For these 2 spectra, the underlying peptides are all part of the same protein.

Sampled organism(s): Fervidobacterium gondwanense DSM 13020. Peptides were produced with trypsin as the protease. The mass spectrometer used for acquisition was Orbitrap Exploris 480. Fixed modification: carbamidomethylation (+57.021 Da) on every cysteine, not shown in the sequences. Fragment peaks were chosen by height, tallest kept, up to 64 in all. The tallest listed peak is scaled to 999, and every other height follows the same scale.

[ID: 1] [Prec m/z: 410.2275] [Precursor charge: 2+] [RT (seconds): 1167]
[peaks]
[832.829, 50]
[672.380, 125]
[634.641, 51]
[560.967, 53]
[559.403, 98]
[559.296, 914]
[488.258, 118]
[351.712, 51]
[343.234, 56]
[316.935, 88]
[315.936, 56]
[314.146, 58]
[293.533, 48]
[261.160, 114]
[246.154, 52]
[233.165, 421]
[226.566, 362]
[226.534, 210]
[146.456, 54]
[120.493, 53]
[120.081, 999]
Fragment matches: 246.15: y2 | 488.26: y4 | 559.30: y5 | 672.38: y6 | 261.16: b2 | 233.17: a2 | 314.15: internal ANQ | 120.08: immonium F
Sequence: FLANQAR [0.98]

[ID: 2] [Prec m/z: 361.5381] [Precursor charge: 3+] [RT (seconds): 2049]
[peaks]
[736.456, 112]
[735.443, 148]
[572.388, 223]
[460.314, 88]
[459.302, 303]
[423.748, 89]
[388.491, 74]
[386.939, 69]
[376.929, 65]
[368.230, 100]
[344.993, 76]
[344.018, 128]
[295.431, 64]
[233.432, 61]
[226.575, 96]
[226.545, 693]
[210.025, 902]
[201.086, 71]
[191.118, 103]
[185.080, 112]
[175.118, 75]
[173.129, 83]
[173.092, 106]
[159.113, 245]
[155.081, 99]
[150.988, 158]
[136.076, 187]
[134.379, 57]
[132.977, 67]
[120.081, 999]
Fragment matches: 175.12: y1 | 459.30: y4 | 572.39: y5 | 735.44: y6 | 368.23: y6²⁺ | 423.75: y7-H2O²⁺ | 191.12: a2 | 120.08: immonium F | 136.08: immonium Y
Sequence: FAEYLGVKR [0.99]

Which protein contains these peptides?
Perosamine synthetase (SAMN02745226_00109, A0A1M7RSJ3).

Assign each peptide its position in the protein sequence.
FAEYLGVKR (42-50), FLANQAR (206-212).

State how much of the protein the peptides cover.
16 of 364 residues covered (4%).